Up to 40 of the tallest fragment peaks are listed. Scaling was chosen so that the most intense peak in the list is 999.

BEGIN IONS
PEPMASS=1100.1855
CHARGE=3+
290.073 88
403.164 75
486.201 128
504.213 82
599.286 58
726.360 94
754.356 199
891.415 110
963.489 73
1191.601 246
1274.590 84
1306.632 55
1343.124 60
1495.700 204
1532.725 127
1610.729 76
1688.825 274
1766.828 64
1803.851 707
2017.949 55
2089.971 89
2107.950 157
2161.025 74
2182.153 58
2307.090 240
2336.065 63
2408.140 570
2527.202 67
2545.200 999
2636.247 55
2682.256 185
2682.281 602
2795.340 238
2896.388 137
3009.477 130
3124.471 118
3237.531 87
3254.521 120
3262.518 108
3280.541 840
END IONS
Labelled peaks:
403.164,b3
486.201,b4-H2O
504.213,b4
599.286,b5-H2O
726.360,a6
754.356,b6
891.415,b7
963.489,y8
1191.601,y10
1306.632,y11
1495.700,b13
1532.725,y13
1610.729,b14
1688.825,y14
1766.828,b15
1803.851,y15
2017.949,y17
2107.950,b18
2307.090,y20
2336.065,b20
2408.140,y21
2527.202,y22-H2O
2545.200,y22
2682.256,y23
2795.340,y24
2896.388,y25
3009.477,y26
Peptide call: C(cam)ELTLHHTFAAVDDRPEDVEWITTATDR, near certain, 99%
Explained intensity: 69%
Bond coverage: 14 of 27

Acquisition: Species sampled: Streptomyces rimosus subsp. rimosus. Sample details: material: cells. Protein cleavage by trypsin. Instrument for these spectra: Q Exactive HF. Charge deconvolution was applied to those fragments whose charge was readable.